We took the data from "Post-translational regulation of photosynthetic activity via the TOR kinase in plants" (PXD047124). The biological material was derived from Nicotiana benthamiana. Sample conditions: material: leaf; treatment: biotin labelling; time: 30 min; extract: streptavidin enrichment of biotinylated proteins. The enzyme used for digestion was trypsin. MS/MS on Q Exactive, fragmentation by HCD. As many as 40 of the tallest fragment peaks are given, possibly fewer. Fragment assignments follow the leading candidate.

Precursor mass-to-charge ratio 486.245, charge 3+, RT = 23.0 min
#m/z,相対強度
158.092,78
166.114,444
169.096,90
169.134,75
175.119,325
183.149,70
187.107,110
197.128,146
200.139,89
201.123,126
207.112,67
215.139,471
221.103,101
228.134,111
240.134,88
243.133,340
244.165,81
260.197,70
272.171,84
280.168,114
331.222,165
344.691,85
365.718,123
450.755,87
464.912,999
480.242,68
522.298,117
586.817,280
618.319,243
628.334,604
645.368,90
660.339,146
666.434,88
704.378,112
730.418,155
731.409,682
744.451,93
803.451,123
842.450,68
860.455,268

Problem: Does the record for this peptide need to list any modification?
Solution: Yes; oxidation on M2.

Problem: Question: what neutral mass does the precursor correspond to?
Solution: Subtract 1.00728 from the m/z and multiply the result by 3: 1455.713 Da.

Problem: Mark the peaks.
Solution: 175.119 y1 +R | 331.222 y2 +R | 166.114 y2^2 | 280.168 y4^2 +ID | 344.691 y5^2 +E | 522.298 y8^2 +IIE | 586.817 y9^2 +E | 660.339 y10^2 +M[+15.9949] | 158.092 y1-17 | 628.334 y10-64^2 | 221.103 b2-64 | 464.912 precursor-64^3 | 480.242 precursor-18^3

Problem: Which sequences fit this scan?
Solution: HM[+15.9949]EIIEEIDRR
Probability correct: 99%

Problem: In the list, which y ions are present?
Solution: y1, y2, y4, y5, y8, y9 and y10.

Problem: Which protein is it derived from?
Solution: Alpha-1,4 glucan phosphorylase (LOC104215145, A0A1U7VA08, Nicotiana sylvestris), residues 402 to 412 (shared; other genes: 2).

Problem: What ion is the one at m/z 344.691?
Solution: The signal at m/z 344.691 is annotated y5^2: the last 5 residues (EIDRR), charge 2+.